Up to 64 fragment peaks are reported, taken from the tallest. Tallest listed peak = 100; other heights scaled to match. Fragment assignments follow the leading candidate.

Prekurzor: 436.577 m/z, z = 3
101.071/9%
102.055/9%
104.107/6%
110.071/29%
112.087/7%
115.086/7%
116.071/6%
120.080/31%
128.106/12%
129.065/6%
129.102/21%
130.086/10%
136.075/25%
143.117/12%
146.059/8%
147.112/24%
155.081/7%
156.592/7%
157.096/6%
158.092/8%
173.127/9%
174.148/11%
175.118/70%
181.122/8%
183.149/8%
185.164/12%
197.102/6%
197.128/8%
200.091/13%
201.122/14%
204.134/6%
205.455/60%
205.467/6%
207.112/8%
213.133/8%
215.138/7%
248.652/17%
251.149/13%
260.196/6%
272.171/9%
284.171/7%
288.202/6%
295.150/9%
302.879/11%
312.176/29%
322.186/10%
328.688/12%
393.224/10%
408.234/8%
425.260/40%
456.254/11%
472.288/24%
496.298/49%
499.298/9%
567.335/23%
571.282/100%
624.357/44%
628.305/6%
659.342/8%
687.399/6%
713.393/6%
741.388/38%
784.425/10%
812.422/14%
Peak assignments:
175.118: y1
312.176: y2
156.592: y2(2+)
425.260: y3
213.133: y3(2+)
496.298: y4
248.652: y4(2+)
567.335: y5
284.171: y5(2+)
624.357: y6
456.254: b4
571.282: b5
741.388: b7
812.422: b8
158.092: y1-NH3
295.150: y2-NH3
408.234: y3-NH3
197.102: b2-NH3
713.393: a7
784.425: a8
101.071: internal-GA-CO
129.065: internal-GA
251.149: internal-LH
322.186: internal-ALH
393.224: internal-AALH
102.055: imm E
110.071: imm H
112.087: imm R-NH3
Assignment: GRLEDLGAALHR
Posterior probability: 0.99
PTMs: none; Chemical formula: C55H94N20O17; Calculated mass: 1306.7106 Da; Intensity explained: 57%; Bonds covered: 8 of 11; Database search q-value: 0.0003; From protein: Inactive ADP-ribosyltransferase ARH2 (Adprhl1, Q8BGK2); Protein's organism: Mus musculus; Order not fixed by the main ion series: G1-E4

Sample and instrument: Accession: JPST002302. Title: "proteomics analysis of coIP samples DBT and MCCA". The sample is from Mus musculus. Heart lysates in RIPA buffer immunoprecipitated with anti-DBT, anti-MCCA or IgG on protein G beads; tryptic peptides analysed label-free by nanoLC C18 on Q Exactive HF, positive ESI, data-dependent acquisition. The sample: genotype: wild type; treatment: anti-MCCA antibody pull-down. For digestion, trypsin was used. Peptide fragmentation: HCD.